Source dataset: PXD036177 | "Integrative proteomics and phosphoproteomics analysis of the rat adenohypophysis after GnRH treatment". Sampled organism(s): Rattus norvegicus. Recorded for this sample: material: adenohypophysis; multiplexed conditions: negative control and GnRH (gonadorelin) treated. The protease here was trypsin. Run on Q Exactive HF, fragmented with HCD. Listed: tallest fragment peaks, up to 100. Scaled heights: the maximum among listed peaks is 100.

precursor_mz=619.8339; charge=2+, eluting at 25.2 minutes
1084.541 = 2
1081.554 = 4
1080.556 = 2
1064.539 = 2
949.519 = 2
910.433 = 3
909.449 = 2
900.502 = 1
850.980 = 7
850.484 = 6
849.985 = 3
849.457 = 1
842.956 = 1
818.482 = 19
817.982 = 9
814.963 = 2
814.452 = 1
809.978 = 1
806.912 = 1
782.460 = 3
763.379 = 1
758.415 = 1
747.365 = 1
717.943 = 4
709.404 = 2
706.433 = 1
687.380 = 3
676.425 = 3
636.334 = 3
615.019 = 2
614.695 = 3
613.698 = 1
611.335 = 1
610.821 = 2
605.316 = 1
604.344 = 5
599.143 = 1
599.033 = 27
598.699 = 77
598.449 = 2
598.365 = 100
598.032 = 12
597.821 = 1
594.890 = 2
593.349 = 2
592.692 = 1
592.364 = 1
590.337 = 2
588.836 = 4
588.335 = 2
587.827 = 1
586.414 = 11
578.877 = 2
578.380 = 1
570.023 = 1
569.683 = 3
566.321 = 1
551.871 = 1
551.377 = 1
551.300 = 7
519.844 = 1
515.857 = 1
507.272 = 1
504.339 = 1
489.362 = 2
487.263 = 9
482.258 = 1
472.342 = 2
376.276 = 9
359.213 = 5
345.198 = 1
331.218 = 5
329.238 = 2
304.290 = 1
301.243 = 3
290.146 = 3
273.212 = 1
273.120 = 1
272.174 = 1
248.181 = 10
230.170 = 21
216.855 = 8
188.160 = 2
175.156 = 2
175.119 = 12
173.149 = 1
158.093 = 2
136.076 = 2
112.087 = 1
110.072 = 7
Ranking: {"(+229.16)-VYTLNEDR": 0.90}
Modifications: a TMT 6/10/11-plex tag on the N-terminus
Molecular formula: C51[13C]4H88N13[15N]O18
Matched intensity: 12%
Bonds covered: 6 of 7
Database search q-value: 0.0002
Measured neutral mass: 1237.653 Da
Residues whose order the peaks leave open: N5-E6
Peak identities: 112.09 Imm-R-17 | 136.08 Imm-Y | 158.09 y1-17 | 175.12 y1 | 230.17 tag ion | 273.12 y2-17 | 290.15 y2 | 301.24 a1 | 329.24 b1 | 593.35 b3 | 610.82 prec-18^2 | 706.43 b4 | 747.37 y6 | 910.43 y7 | 949.52 b6 | 1064.54 b7